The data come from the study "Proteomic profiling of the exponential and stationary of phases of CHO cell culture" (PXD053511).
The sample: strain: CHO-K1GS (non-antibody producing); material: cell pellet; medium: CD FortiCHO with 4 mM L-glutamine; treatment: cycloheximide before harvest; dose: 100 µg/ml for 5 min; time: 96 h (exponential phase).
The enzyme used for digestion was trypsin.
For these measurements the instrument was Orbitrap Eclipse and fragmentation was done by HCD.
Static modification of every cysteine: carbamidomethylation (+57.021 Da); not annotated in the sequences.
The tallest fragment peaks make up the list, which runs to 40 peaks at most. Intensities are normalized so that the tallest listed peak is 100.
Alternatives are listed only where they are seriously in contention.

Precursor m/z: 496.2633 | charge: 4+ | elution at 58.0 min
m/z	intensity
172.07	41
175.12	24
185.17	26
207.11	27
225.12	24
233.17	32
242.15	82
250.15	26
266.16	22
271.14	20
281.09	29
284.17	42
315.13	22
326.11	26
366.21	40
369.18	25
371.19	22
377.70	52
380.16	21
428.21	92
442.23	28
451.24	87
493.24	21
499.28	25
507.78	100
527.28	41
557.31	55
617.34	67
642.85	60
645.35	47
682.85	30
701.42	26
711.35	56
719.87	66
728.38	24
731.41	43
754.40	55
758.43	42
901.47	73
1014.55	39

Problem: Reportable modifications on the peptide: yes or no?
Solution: No, nothing to report.

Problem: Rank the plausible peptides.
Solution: IQEGVGNGNVLFHSFVHK (99%)

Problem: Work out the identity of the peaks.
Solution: 172.07: internal GN; 225.12: b2-NH3; 242.15: b2; 266.16: y2-H2O; 271.14: internal VGN; 284.17: y2; 315.13: internal QEG; 371.19: b3; 377.70: y6(2+); 428.21: b4; 442.23: y7-H2O(2+); 451.24: y7(2+); 507.78: y8(2+); 527.28: b5; 557.31: y9(2+); 617.34: y5; 642.85: y11(2+); 719.87: y13-NH3(2+); 728.38: y13(2+); 754.40: y6; 901.47: y7; 1014.55: y8